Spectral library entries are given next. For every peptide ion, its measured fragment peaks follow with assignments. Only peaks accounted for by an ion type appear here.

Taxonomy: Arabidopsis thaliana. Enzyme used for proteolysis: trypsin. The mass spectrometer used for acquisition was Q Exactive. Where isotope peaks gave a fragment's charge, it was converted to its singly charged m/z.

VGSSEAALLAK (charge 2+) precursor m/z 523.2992
129.102;64 "a2"
130.086;35 "y1-NH3"
147.112;122 "y1"
157.097;318 "b2"
200.139;156 "y2-H2O"
201.123;180 "y2-NH3"
218.150;126 "y2"
244.128;58 "b3"
256.165;45 "AAL internal"
331.233;154 "y3"
392.731;32 "y8-H2O++"
515.354;101 "y5"
586.392;351 "y6"
715.434;191 "y7"
802.464;187 "y8"
889.500;299 "y9"
928.508;124 "y10-H2O"
946.520;1000 "y10"
Conf.: 0.99

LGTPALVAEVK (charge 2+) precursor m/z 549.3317
147.112;98 "y1"
159.076;38 "GT internal"
171.112;111 "b2"
246.180;152 "y2"
413.754;490 "y8++"
446.263;84 "y4"
455.273;134 "y9-H2O++"
483.786;53 "y10-H2O++"
545.324;95 "y5"
581.326;117 "PALVAE internal"
658.410;346 "y6"
729.449;269 "y7"
826.503;1000 "y8"
984.562;154 "y10"
Conf.: 0.99